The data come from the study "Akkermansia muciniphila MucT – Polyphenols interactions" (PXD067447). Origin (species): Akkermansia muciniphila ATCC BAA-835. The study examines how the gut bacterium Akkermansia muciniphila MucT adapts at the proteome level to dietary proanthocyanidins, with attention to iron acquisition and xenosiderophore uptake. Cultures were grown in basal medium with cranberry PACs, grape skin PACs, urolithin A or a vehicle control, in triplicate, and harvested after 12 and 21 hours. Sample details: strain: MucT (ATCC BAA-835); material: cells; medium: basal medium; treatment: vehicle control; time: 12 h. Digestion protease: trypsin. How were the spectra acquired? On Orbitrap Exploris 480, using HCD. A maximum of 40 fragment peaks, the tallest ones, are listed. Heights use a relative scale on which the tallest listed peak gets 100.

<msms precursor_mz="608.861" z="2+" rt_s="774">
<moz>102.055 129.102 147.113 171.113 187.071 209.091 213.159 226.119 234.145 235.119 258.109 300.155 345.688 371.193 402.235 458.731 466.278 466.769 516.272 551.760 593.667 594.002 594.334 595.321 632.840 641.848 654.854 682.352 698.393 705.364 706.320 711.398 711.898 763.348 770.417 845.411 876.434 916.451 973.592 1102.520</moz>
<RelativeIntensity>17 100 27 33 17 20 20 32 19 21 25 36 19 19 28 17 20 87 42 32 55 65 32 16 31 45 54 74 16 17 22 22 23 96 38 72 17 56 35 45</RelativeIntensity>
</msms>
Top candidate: DKEEILLTKK, probability 60%; alternatively something unlisted, probability 40%
Assignments: Imm-E at 102.055 | y1-H2O at 129.102 | y1 at 147.113 | b2-H2O at 226.119 | y8 at 973.592
Another precursor seems to contribute: LGEAYSEYRK, charge 2, m/z 608.31; its peaks: b2 at 171.113 | b3 at 300.155 | b4 at 371.193 | y3 at 466.278 | y4 at 595.321 | y5 at 682.352 | y6 at 845.411 | y7 at 916.451 | y9 at 1102.520